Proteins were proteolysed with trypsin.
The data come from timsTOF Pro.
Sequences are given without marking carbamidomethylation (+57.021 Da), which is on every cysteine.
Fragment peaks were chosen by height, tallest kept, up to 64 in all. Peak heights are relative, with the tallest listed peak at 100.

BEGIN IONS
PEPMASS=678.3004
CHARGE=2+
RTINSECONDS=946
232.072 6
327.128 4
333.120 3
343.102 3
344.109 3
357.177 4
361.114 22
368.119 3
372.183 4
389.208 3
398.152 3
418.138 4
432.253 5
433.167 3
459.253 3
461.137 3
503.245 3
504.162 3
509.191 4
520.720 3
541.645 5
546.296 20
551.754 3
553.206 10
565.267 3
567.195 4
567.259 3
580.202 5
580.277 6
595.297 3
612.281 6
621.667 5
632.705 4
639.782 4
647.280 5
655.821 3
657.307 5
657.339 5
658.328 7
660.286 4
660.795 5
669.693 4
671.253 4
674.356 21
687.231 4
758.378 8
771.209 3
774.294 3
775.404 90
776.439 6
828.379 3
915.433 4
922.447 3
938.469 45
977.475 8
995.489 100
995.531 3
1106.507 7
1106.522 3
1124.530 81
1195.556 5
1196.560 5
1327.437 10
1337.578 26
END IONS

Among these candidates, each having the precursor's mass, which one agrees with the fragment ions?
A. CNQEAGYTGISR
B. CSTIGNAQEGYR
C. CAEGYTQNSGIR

The answer is C.

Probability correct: 99%
Annotation: 232.072 b2; 333.120 a3; 343.102 b3-H2O; 361.114 b3; 372.183 int(NSGI); 418.138 b4; 432.253 y4; 546.296 y5; 657.339 y6-NH3; 674.356 y6; 758.378 y7-NH3; 775.404 y7; 938.469 y8; 977.475 y9-H2O; 995.489 y9; 1106.522 y10-H2O; 1124.530 y10; 1195.556 y11; 1196.560 y11 isotope